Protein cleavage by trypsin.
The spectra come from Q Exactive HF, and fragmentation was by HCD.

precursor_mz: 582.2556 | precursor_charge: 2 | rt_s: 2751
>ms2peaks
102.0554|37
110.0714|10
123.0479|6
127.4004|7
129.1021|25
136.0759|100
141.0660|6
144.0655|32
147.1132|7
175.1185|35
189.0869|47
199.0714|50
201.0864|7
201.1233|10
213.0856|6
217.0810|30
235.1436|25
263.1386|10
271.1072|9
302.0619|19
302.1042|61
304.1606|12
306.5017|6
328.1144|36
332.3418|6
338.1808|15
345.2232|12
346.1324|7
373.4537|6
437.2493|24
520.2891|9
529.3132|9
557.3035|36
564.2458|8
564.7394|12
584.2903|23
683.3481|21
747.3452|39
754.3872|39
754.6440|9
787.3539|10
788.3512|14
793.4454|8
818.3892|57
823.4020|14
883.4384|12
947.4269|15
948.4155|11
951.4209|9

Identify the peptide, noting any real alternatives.
DTEAYM(+15.99)VYR [0.99]

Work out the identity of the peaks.
136.0759	Y immonium
818.3892	y6+
199.0714	b2-H2O+
189.0869	a2+
747.3452	y5+
754.3872	y6-CH4SO+
102.0554	E immonium
328.1144	b3-H2O+
175.1185	y1+
217.0810	b2+
235.1436	int(VY-CO)
437.2493	y3+
584.2903	y4+
683.3481	y5-CH4SO+
338.1808	y2+
947.4269	y7+
263.1386	int(VY)
520.2891	y4-CH4SO+
201.0864	int(EA)

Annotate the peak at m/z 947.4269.
What appears at m/z 947.4269 is y7+, namely the last 7 residues (EAYMVYR), charge 1+.